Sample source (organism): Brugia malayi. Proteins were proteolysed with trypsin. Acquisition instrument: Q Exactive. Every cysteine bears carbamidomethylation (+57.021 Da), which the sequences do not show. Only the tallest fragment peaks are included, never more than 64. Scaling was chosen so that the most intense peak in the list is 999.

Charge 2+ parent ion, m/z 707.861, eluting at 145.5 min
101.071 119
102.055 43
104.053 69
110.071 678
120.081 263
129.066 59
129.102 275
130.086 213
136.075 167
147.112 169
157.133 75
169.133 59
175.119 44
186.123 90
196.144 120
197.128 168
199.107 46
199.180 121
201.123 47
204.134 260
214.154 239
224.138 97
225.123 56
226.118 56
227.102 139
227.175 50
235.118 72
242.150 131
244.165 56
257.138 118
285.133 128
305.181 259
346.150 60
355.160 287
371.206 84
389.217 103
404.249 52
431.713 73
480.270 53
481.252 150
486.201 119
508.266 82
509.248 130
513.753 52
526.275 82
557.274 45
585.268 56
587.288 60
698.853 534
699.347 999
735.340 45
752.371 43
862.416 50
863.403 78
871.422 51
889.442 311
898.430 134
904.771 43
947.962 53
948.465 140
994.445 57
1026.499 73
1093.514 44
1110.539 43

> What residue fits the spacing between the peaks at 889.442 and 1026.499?
For a gap of 137.057, the match is histidine (H), with residue mass 137.059.

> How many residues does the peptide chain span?
12 residues long.

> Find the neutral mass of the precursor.
1413.707 Da = 2 × (m/z − 1.00728).

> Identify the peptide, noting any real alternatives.
  QLFHPEQMVTGK - 0.99

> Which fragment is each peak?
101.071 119 a1
102.055 43 Imm-E
104.053 69 Imm-M
110.071 678 Imm-H
120.081 263 Imm-F
129.066 59 unknown
129.102 275 y1-H2O
130.086 213 y1-NH3
136.075 167 unknown
147.112 169 y1
157.133 75 unknown
169.133 59 unknown
175.119 44 unknown
186.123 90 y2-H2O
196.144 120 unknown
197.128 168 unknown
199.107 46 int(PE-CO)
199.180 121 unknown
201.123 47 int(VT)
204.134 260 y2
214.154 239 a2
224.138 97 b2-H2O
225.123 56 b2-NH3
226.118 56 unknown
227.102 139 int(PE)
227.175 50 unknown
235.118 72 int(HP)
242.150 131 b2
244.165 56 unknown
257.138 118 int(FH-CO)
285.133 128 int(FH)
305.181 259 y3
346.150 60 unknown
355.160 287 int(PEQ)
371.206 84 b3-H2O
389.217 103 b3
404.249 52 y4
431.713 73 b7-H2O^2
480.270 53 unknown
481.252 150 unknown
486.201 119 int(PEQM)
508.266 82 b4-H2O
509.248 130 b4-NH3
513.753 52 y9^2
526.275 82 b4
557.274 45 unknown
585.268 56 int(PEQMV)
587.288 60 y10^2
698.853 534 prec-H2O^2
699.347 999 prec-NH3^2
735.340 45 b6-NH3
752.371 43 b6
862.416 50 b7-H2O
863.403 78 b7-NH3
871.422 51 unknown
889.442 311 y8
898.430 134 unknown
904.771 43 unknown
947.962 53 unknown
948.465 140 unknown
994.445 57 b8-NH3
1026.499 73 y9
1093.514 44 b9-NH3
1110.539 43 b9

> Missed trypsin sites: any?
None were missed.